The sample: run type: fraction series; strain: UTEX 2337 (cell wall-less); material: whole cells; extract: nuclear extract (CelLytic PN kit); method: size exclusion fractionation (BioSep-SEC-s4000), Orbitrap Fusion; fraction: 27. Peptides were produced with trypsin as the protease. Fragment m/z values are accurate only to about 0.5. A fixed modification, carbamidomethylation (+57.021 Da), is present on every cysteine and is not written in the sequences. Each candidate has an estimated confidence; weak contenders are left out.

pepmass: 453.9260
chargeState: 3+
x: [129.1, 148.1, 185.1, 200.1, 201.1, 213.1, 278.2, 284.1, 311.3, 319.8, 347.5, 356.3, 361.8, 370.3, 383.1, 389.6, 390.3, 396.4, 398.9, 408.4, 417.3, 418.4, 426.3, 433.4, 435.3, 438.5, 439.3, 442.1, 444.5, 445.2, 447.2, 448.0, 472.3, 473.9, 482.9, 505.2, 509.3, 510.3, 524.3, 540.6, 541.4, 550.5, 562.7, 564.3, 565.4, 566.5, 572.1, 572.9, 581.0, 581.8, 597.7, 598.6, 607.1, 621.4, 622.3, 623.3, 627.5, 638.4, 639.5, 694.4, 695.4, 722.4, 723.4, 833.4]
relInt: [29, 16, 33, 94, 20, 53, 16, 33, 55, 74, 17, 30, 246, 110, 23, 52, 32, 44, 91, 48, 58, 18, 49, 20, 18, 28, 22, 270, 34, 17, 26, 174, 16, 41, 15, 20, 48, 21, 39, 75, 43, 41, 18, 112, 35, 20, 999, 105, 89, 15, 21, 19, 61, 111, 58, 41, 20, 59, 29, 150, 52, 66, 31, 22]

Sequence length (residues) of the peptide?
Its length is 12 residues.

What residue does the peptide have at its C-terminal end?
E, that is, glutamate.

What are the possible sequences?
1. AKPVIETGFRIE (99%)

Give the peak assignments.
148.1 y1; 417.3 y3; 564.3 y4; 621.4 y5; 722.4 y6; 426.3 y7++; 581.0 y10++; 200.1 b2; 396.4 b4; 509.3 b5; 638.4 b6; 319.8 b6++; 370.3 b7++; 398.9 b8++; 550.5 b10++; 833.4 y7-H2O; 572.1 y10-H2O++; 448.0 prec-H2O+++; 418.4 y3 isotope; 510.3 b5 isotope; 565.4 y4 isotope; 622.3 y5 isotope; 639.5 b6 isotope; 723.4 y6 isotope

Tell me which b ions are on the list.
b2, b4, b5, b6, b7, b8 and b10.

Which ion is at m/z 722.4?
Peak at m/z 722.4, assigned y6: the last 6 residues (TGFRIE), charge 1+.

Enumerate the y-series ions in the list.
y1, y3, y4, y5, y6, y7 and y10.

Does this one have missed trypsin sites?
missed=1; after R10.